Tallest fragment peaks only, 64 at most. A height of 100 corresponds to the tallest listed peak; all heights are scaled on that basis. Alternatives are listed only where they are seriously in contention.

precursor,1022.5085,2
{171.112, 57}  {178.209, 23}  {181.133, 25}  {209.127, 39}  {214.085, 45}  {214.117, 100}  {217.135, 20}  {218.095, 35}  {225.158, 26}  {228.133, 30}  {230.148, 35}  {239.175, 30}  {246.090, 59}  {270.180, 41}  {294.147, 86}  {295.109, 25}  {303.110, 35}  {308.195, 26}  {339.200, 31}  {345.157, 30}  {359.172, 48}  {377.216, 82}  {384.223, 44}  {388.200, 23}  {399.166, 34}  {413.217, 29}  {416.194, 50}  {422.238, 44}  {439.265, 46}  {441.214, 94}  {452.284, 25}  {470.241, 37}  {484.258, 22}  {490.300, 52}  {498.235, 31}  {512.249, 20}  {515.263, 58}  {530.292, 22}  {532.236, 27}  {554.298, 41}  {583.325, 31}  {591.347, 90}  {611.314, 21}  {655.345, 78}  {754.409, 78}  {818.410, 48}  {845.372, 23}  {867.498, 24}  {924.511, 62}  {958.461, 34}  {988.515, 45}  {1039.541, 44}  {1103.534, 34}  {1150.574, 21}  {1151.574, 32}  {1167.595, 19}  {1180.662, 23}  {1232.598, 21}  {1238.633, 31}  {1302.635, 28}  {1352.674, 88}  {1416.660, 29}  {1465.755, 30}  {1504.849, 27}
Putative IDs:
1. GLVNMINAQDGLYTLFM(ox)K (prob. 0.99)
Formula: C91H146N22O27S2; Calculated mass: 2043.0169 Da; Error: -7.1 ppm; Intensity explained: 55%; Protein's organism: Flavobacterium johnsoniae; Observed mass: 2043.002 Da; Order not shown by the fragments: G1-L2, I6-N7, A8-Q9, G11-L12, M17-K18
Marked peaks:
{171.112, 57}(b2)  {178.209, 23}(?)  {181.133, 25}(?)  {209.127, 39}(?)  {214.085, 45}(?)  {214.117, 100}(?)  {217.135, 20}(?)  {218.095, 35}(?)  {225.158, 26}(?)  {228.133, 30}(?)  {230.148, 35}(y2-CH4SO)  {239.175, 30}(?)  {246.090, 59}(?)  {270.180, 41}(b3)  {294.147, 86}(y2)  {295.109, 25}(?)  {303.110, 35}(?)  {308.195, 26}(?)  {339.200, 31}(?)  {345.157, 30}(int VNM)  {359.172, 48}(int NMI)  {377.216, 82}(y3-CH4SO)  {384.223, 44}(b4)  {388.200, 23}(?)  {399.166, 34}(?)  {413.217, 29}(?)  {416.194, 50}(?)  {422.238, 44}(?)  {439.265, 46}(?)  {441.214, 94}(y3)  {452.284, 25}(?)  {470.241, 37}(?)  {484.258, 22}(?)  {490.300, 52}(y4-CH4SO)  {498.235, 31}(b5-NH3)  {512.249, 20}(?)  {515.263, 58}(b5)  {530.292, 22}(?)  {532.236, 27}(?)  {554.298, 41}(y4)  {583.325, 31}(?)  {591.347, 90}(y5-CH4SO)  {611.314, 21}(b6-NH3)  {655.345, 78}(y5)  {754.409, 78}(y6-CH4SO)  {818.410, 48}(y6)  {845.372, 23}(?)  {867.498, 24}(y7-CH4SO)  {924.511, 62}(y8-CH4SO)  {958.461, 34}(?)  {988.515, 45}(y8)  {1039.541, 44}(y9-CH4SO)  {1103.534, 34}(y9)  {1150.574, 21}(?)  {1151.574, 32}(?)  {1167.595, 19}(y10-CH4SO)  {1180.662, 23}(?)  {1232.598, 21}(?)  {1238.633, 31}(y11-CH4SO)  {1302.635, 28}(y11)  {1352.674, 88}(y12-CH4SO)  {1416.660, 29}(?)  {1465.755, 30}(y13-CH4SO)  {1504.849, 27}(?)

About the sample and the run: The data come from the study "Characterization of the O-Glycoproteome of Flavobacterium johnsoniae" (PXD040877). The material is from Flavobacterium johnsoniae UW101. Recorded for this sample: strain: UW101; material: soluble fraction; extract: SDS-PAGE gel bands, trypsin digest. Protease: trypsin. The spectra were recorded on Orbitrap Fusion Lumos.